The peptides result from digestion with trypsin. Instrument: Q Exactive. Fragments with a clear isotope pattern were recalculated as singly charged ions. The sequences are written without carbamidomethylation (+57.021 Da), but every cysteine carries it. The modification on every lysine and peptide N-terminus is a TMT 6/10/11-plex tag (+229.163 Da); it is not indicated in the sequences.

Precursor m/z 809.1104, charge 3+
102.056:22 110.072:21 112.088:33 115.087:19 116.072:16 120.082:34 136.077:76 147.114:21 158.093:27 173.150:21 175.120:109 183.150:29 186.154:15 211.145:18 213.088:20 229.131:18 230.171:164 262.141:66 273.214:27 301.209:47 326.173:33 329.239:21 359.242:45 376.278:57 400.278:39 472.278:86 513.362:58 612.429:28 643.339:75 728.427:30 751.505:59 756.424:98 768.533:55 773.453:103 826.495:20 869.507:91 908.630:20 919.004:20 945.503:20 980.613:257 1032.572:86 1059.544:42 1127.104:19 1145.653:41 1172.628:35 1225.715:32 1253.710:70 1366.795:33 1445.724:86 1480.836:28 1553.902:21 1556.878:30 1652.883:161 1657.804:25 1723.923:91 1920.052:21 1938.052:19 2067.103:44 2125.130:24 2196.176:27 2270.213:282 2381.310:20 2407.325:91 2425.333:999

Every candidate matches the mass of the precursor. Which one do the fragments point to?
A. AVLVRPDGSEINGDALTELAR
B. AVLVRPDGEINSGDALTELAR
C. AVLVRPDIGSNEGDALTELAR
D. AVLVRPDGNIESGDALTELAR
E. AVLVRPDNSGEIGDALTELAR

Answer: A

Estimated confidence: secure, 99%
Peak assignments: y1+ 175.120 | y3+ 359.242 | y7+ 773.453 | y9+ 945.503 | y10+ 1059.544 | y11+ 1172.628 | y14+ 1445.724 | y16+ 1657.804 | y20+ 2125.130 | b1+ 301.209 | b2+ 400.278 | b3+ 513.362 | b4+ 612.429 | b5+ 768.533 | b7+ 980.613 | b10+ 1253.710 | b11+ 1366.795 | b12+ 1480.836 | b14+ 1652.883 | b15+ 1723.923 | b16++ 919.004 | b17+ 1938.052 | b18+ 2067.103 | y1-NH3+ 158.093 | y2-NH3+ 229.131 | y7-NH3+ 756.424 | b5-NH3+ 751.505 | b17-H2O+ 1920.052 | a1+ 273.214 | a10+ 1225.715 | precursor+ 2425.333 | immonium E 102.056 | immonium R-NH3 112.088 | tag ion 230.171